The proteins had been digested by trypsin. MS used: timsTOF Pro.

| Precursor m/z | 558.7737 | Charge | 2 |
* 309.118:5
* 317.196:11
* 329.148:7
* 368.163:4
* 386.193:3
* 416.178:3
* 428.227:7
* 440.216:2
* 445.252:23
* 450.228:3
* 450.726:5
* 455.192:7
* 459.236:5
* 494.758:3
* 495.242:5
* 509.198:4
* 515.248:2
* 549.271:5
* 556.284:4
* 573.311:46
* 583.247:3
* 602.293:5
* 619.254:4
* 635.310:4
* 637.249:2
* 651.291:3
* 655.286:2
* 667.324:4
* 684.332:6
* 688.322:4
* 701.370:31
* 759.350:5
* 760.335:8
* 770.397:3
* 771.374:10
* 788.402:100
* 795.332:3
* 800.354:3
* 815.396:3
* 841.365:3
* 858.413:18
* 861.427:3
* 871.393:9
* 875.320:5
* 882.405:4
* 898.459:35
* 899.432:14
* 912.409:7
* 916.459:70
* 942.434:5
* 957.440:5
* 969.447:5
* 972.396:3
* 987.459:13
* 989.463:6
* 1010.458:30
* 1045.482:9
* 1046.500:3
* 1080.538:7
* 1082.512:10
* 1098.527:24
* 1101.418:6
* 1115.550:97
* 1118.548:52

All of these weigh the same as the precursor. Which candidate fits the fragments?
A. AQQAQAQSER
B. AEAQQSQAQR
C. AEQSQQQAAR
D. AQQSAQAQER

C, which is AEQSQQQAAR.

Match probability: 99%
Peak annotations: 788.402 (y7); 916.459 (y8); 573.311 (y5); 701.370 (y6); 445.252 (y4); 899.432 (y8-NH3); 317.196 (y3); 771.374 (y7-NH3); 871.393 (b8); 329.148 (b3); 428.227 (y4-NH3); 942.434 (b9); 556.284 (y5-NH3); 800.354 (b7); 416.178 (b4); 770.397 (y7-H2O); 386.193 (y7-NH3++)